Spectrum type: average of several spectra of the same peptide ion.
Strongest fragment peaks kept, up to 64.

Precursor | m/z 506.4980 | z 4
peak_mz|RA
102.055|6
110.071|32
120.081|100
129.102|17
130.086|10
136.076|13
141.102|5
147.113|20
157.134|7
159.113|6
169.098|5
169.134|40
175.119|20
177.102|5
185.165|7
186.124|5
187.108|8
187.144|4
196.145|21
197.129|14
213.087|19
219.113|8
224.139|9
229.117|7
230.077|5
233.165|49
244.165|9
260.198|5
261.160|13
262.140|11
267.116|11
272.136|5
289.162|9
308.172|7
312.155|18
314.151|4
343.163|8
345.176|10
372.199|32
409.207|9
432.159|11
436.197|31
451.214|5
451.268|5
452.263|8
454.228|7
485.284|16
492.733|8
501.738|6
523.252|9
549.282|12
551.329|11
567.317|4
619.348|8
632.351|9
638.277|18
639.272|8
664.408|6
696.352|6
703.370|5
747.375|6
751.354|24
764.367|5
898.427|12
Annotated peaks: 175.119 y1 | 289.162 y2 | 436.197 y3 | 549.282 y4 | 696.352 y5 | 197.129 b2 | 312.155 b3 | 764.367 b7 | 451.214 b8^2 | 501.738 b9^2 | 272.136 y2-NH3 | 372.199 y3-CH4SO | 485.284 y4-CH4SO | 632.351 y5-CH4SO | 747.375 y6-CH4SO | 492.733 b9-H2O^2 | 169.134 a2 | 110.071 H immonium | 120.081 F immonium
Peptide call: PVDVN[Deamidated]THHTLPDFIM[Oxidation]NR
Confidence in the match: confident
Mods: deamidation on N5 and oxidation on M15; Calculated mass: 2021.9629 Da; Intensity explained: 45%; Cleavages seen: 10 of 16; Organism: Escherichia coli

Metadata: The analysed material came from Escherichia coli. Fragmentation | HCD.